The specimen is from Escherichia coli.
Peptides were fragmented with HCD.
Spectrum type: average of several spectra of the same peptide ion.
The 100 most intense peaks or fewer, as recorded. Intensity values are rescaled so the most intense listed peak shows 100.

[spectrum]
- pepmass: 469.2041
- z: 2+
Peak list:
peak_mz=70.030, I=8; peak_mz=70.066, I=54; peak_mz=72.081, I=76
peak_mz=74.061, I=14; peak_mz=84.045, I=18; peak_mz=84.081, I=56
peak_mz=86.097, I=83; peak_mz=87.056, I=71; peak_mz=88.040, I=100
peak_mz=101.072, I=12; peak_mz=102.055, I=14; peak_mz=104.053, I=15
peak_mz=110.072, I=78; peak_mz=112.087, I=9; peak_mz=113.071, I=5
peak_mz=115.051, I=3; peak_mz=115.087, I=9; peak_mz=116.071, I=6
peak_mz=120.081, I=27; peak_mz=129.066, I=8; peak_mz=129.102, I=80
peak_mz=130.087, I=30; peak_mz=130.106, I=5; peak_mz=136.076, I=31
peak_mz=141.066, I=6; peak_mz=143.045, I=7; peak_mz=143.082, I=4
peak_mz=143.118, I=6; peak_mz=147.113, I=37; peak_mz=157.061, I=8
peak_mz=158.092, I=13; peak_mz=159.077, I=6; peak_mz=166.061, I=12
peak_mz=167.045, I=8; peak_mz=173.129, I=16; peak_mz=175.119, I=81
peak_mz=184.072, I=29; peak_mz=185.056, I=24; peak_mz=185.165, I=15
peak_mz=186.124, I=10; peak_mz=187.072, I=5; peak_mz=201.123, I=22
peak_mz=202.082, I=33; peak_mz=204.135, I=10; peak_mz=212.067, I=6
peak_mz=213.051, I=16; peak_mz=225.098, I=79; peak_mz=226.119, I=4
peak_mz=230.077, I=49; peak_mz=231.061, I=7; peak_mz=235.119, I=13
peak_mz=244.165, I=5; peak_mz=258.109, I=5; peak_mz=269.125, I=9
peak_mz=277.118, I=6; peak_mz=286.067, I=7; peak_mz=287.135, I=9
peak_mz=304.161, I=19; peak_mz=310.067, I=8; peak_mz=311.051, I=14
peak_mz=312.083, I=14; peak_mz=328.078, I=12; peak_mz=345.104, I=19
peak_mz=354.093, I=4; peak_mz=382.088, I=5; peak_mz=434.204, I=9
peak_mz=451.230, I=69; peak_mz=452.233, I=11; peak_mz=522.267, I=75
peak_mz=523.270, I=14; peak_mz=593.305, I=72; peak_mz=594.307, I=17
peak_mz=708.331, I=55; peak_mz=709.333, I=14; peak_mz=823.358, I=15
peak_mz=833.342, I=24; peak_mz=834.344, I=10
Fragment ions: 175.119 y1 +R, 304.161 y2 +E, 451.230 y3 +F, 522.267 y4 +A, 593.305 y5 +A, 708.331 y6 +D, 823.358 y7 +D, 230.077 b2 +ND, 345.104 b3 +D, 158.092 y1-17, 287.135 y2-17, 434.204 y3-17, 212.067 b2-18, 213.051 b2-17, 328.078 b3-17, 87.056 a1, 202.082 a2, 258.109 int(DAA), 84.045 imm. E-18, 88.040 imm. D, 102.055 imm. E, 112.087 imm. R-17, 120.081 imm. F, 452.233 y3 13C, 523.270 y4 13C, 594.307 y5 13C, 709.333 y6 13C
Interpretation: NDDAAFER (0.99)
Modified residues: none; Elemental formula: C38H56N12O16; Explained intensity: 46%; Order not shown by the fragments: none